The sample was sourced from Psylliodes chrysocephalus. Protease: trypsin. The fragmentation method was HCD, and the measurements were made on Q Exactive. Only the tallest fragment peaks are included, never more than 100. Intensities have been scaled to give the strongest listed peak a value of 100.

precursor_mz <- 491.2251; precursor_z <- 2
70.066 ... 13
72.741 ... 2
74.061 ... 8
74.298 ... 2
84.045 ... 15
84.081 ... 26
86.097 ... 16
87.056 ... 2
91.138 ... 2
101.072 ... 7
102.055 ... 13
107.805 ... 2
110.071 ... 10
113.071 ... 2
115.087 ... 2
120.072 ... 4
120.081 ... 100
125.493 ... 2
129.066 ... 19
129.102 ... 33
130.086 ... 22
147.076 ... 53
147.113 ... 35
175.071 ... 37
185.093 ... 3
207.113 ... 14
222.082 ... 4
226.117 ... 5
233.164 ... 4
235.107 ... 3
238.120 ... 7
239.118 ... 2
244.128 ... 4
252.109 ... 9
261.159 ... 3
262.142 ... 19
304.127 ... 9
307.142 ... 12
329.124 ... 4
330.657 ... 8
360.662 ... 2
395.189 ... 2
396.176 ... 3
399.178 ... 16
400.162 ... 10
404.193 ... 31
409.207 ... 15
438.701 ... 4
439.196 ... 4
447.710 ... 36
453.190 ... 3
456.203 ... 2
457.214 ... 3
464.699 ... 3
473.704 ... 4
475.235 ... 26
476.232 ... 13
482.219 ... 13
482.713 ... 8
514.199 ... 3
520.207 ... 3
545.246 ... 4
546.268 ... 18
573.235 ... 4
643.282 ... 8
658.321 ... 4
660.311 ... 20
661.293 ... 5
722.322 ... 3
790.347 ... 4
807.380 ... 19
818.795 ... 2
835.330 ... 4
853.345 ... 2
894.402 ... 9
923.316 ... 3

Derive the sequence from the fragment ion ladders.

The precursor, m/z 491.2251 with charge state 2+, has neutral mass 980.436 Da.

Beginning at water plus a proton (19.018), read the y ions from the C-terminus:
y1 147.113: +128.095 = K
y2 262.142: +115.029 = D
y3 409.207: +147.065 = F
y4 546.268: +137.061 = H
y5 660.311: +114.043 = N
y6 807.380: +147.069 = F
y7 894.402: +87.022 = S
Whole peptide (MH+) minus the last y ion: 87.04 = S

Starting from a proton (1.007), the b series reads from the N-terminus:
b2 175.071: +174.064 = a mass that would fit S + S
b? 573.235: +398.164 = a stretch of undetermined residues
b? 835.330: +262.095 = a gap, perhaps D + F, or M + M
Last b ion to whole peptide (MH+, less water): 128.10 = K

The peptide matched here is SSFNHFDK; its mass is calculated as 980.435 Da.

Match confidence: secure
Peak labels:
120.081	Imm-F
147.076	a_2
175.071	b_2
447.710	y_7²⁺
147.113	y_1
129.102	y_1-H2O
404.193	y_6²⁺
84.081	Imm-K-NH3
130.086	y_1-NH3
660.311	y_5
807.380	y_6
262.142	y_2
546.268	y_4
399.178	int FNH
409.207	y_3
207.113	int SF-CO
482.219	precursor-H2O²⁺
110.071	Imm-H
400.162	int HFD
304.127	b_3-H2O
252.109	int NH
894.402	y_7
482.713	precursor-NH3²⁺
330.657	y_5²⁺
643.282	y_5-NH3
545.246	a_5
573.235	b_5
790.347	y_6-NH3
439.196	y_7-NH3²⁺
438.701	y_7-H2O²⁺
835.330	b_7
244.128	y_2-H2O
235.107	int SF
87.056	Imm-N
360.662	b_6²⁺
395.189	y_6-H2O²⁺